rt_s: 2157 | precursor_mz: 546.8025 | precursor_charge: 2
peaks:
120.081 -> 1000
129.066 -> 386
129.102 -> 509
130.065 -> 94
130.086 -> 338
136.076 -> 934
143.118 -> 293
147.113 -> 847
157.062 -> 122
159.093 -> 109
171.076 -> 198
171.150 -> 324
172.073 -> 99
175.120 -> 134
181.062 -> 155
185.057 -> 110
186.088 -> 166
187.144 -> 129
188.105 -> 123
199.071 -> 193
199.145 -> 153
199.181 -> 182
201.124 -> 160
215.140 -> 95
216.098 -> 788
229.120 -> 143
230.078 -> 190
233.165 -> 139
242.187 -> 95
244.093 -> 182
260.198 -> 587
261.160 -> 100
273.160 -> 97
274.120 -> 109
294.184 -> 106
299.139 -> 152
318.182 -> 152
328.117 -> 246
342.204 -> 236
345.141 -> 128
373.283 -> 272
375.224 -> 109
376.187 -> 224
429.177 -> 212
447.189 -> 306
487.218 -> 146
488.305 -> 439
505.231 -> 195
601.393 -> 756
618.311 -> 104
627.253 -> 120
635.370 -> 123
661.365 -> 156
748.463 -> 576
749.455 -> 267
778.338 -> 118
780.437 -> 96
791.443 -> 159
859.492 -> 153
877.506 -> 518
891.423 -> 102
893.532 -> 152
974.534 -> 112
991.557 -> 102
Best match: TNEFLDILK [firm]
Theoretical neutral mass: 1091.5863 Da
Error: +3.8 ppm
Share of listed intensity explained: 57%
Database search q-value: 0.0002
Order not shown by the fragments: none
Explained peaks: {"120.081": "Imm-F", "129.102": "y1-H2O", "130.086": "y1-NH3", "147.113": "y1", "188.105": "a2", "199.071": "b2-NH3", "201.124": "int. LD-CO", "216.098": "b2", "229.120": "int. LD", "233.165": "int. FL-CO", "242.187": "y2-H2O", "244.093": "int. NE", "260.198": "y2", "261.160": "int. FL", "328.117": "b3-NH3", "342.204": "int. LDI", "345.141": "b3", "373.283": "y3", "376.187": "int. FLD", "488.305": "y4", "505.231": "int. EFLD", "601.393": "y5", "748.463": "y6", "859.492": "y7-H2O", "877.506": "y7", "991.557": "y8"}

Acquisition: The sample: organism: Plasmodium falciparum; strain: NF54; extract: streptavidin pull-down of biotinylated proteins; method: nanoLC-MS/MS Orbitrap Exploris 480 DDA positive mode. Digestion of the proteins employed trypsin. The method of fragmentation was HCD.